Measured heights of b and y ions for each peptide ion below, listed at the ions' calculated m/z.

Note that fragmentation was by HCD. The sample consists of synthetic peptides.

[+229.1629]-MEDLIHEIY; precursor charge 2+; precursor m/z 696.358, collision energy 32
182.081 (int. 0.030) <y1>
295.165 (int. 0.010) <y2>
361.211 (int. 0.010) <b1>
484.757 (int. 0.660) <b6^2+>
490.253 (int. 0.020) <b2>
549.279 (int. 0.940) <b7^2+>
561.267 (int. 0.080) <y4>
605.280 (int. 0.240) <b3>
605.821 (int. 0.110) <b8^2+>
718.364 (int. 0.410) <b4>
831.448 (int. 1.000) <b5>
968.507 (int. 0.050) <b6>
1097.550 (int. 0.020) <b7>

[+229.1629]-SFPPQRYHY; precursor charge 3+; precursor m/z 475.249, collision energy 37
182.081 (int. 0.130) <y1>
317.202 (int. 0.340) <b1>
319.140 (int. 0.080) <y2>
432.212 (int. 0.020) <y6^2+>
464.271 (int. 1.000) <b2>
471.772 (int. 0.470) <b6^2+>
480.738 (int. 0.040) <y7^2+>
482.203 (int. 0.010) <y3>
553.303 (int. 0.080) <b7^2+>
561.323 (int. 0.010) <b3>
621.833 (int. 0.080) <b8^2+>
638.305 (int. 0.050) <y4>
766.363 (int. 0.090) <y5>
786.435 (int. 0.050) <b5>
863.416 (int. 0.350) <y6>
960.469 (int. 0.060) <y7>
1105.599 (int. 0.010) <b7>

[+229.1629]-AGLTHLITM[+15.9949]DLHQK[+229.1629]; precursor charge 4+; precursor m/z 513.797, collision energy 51
301.207 (int. 0.250) <b1>
321.200 (int. 0.210) <y3^2+>
355.213 (int. 0.390) <b5^2+>
358.229 (int. 0.730) <b2>
376.276 (int. 0.640) <y1>
377.742 (int. 0.020) <y4^2+>
411.755 (int. 0.090) <b6^2+>
435.256 (int. 0.020) <y5^2+>
471.313 (int. 0.860) <b3>
504.334 (int. 0.780) <y2>
572.361 (int. 1.000) <b4>
641.393 (int. 0.170) <y3>
709.419 (int. 0.150) <b5>
754.477 (int. 0.040) <y4>
822.503 (int. 0.020) <b6>
869.504 (int. 0.040) <y5>

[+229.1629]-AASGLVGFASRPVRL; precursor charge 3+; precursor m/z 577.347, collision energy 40
132.102 (int. 0.040) <y1>
288.203 (int. 0.030) <y2>
301.207 (int. 0.130) <b1>
372.244 (int. 0.130) <b2>
387.271 (int. 0.010) <y3>
399.751 (int. 0.030) <y7^2+>
459.276 (int. 0.100) <b3>
484.324 (int. 0.290) <y4>
501.796 (int. 0.040) <y9^2+>
516.298 (int. 1.000) <b4>
551.330 (int. 0.050) <y10^2+>
623.859 (int. 0.140) <b11^2+>
629.382 (int. 1.000) <b5>
636.383 (int. 0.030) <y12^2+>
672.385 (int. 0.020) <b12^2+>
679.899 (int. 0.050) <y13^2+>
715.417 (int. 0.100) <y14^2+>
721.919 (int. 0.120) <b13^2+>
727.457 (int. 0.020) <y6>
728.450 (int. 0.170) <b6>
785.472 (int. 0.330) <b7>
798.494 (int. 0.020) <y7>
932.540 (int. 0.040) <b8>
1002.584 (int. 0.060) <y9>
1003.577 (int. 0.030) <b9>

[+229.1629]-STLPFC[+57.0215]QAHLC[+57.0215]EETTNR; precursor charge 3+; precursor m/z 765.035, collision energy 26
175.119 (int. 0.180) <y1>
289.162 (int. 0.050) <y2>
317.202 (int. 0.060) <b1>
390.210 (int. 0.070) <y3>
418.250 (int. 0.100) <b2>
491.257 (int. 0.240) <y4>
531.334 (int. 0.790) <b3>
580.262 (int. 0.770) <y9^2+>
615.780 (int. 0.200) <y10^2+>
620.300 (int. 0.170) <y5>
636.324 (int. 1.000) <b9^2+>
679.810 (int. 0.070) <y11^2+>
692.866 (int. 0.490) <b10^2+>
749.342 (int. 0.210) <y6>
772.881 (int. 0.150) <b11^2+>
775.455 (int. 0.420) <b5>
837.402 (int. 0.090) <b12^2+>
881.885 (int. 0.130) <y14^2+>
901.924 (int. 0.120) <b13^2+>
909.373 (int. 0.800) <y7>
935.486 (int. 0.150) <b6>
938.427 (int. 0.030) <y15^2+>
1022.457 (int. 0.630) <y8>
1059.993 (int. 0.040) <b16^2+>
1063.544 (int. 0.120) <b7>
1134.582 (int. 0.370) <b8>
1159.516 (int. 0.300) <y9>
1230.553 (int. 0.100) <y10>

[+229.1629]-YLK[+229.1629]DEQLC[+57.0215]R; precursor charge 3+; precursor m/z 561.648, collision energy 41
175.119 (int. 0.760) <y1>
335.150 (int. 0.170) <y2>
393.234 (int. 0.510) <b1>
432.291 (int. 0.200) <b3^2+>
448.234 (int. 0.130) <y3>
489.805 (int. 1.000) <b4^2+>
506.318 (int. 0.220) <b2>
554.326 (int. 0.730) <b5^2+>
576.292 (int. 0.360) <y4>
589.313 (int. 0.120) <y7^2+>
618.355 (int. 0.660) <b6^2+>
645.856 (int. 0.210) <y8^2+>
674.897 (int. 0.080) <b7^2+>
705.335 (int. 0.890) <y5>
820.362 (int. 0.210) <y6>
1107.645 (int. 0.020) <b5>
1177.620 (int. 0.030) <y7>
1235.704 (int. 0.020) <b6>

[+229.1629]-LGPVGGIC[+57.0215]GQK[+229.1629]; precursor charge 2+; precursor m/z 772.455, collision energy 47
343.254 (int. 1.000) <b1>
376.276 (int. 0.620) <y1>
400.276 (int. 0.970) <b2>
497.328 (int. 0.120) <b3>
504.334 (int. 0.120) <y2>
561.356 (int. 0.300) <y3>
596.397 (int. 0.190) <b4>
653.418 (int. 0.250) <b5>
710.440 (int. 0.290) <b6>
721.386 (int. 0.260) <y4>
823.524 (int. 0.050) <b7>
834.471 (int. 0.040) <y5>
891.492 (int. 0.050) <y6>
948.513 (int. 0.100) <y7>
983.555 (int. 0.040) <b8>
1047.582 (int. 0.040) <y8>

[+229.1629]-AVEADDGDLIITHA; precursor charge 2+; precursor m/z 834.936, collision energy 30
227.114 (int. 0.800) <y2>
301.207 (int. 0.230) <b1>
328.162 (int. 0.570) <y3>
400.276 (int. 0.110) <b2>
441.246 (int. 0.210) <y4>
529.318 (int. 0.220) <b3>
600.355 (int. 0.090) <b4>
667.414 (int. 0.090) <y6>
715.382 (int. 0.160) <b5>
830.409 (int. 0.270) <b6>
1002.458 (int. 1.000) <b8>
1115.542 (int. 0.760) <b9>
1228.626 (int. 0.450) <b10>
1341.710 (int. 0.370) <b11>
1442.758 (int. 0.140) <b12>

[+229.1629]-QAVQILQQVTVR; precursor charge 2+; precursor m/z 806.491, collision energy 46
175.119 (int. 0.640) <y1>
274.187 (int. 0.110) <y2>
358.229 (int. 0.900) <b1>
375.235 (int. 0.080) <y3>
429.266 (int. 0.770) <b2>
474.303 (int. 0.060) <y4>
528.334 (int. 0.620) <b3>
602.362 (int. 0.040) <y5>
656.393 (int. 1.000) <b4>
730.421 (int. 0.050) <y6>
769.477 (int. 0.400) <b5>
843.505 (int. 0.090) <y7>
882.561 (int. 0.150) <b6>
956.589 (int. 0.040) <y8>
1010.620 (int. 0.060) <b7>
1084.647 (int. 0.050) <y9>
1183.716 (int. 0.050) <y10>
1254.753 (int. 0.060) <y11>

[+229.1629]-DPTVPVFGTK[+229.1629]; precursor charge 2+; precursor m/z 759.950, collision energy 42
345.197 (int. 1.000) <b1>
376.276 (int. 0.210) <y1>
442.250 (int. 0.080) <b2>
477.323 (int. 0.100) <y2>
534.345 (int. 0.240) <y3>
543.298 (int. 0.390) <b3>
642.366 (int. 0.180) <b4>
681.413 (int. 0.280) <y4>
739.419 (int. 0.020) <b5>
780.482 (int. 0.050) <y5>
838.487 (int. 0.030) <b6>
877.534 (int. 0.400) <y6>
976.603 (int. 0.020) <y7>
1174.703 (int. 0.050) <y9>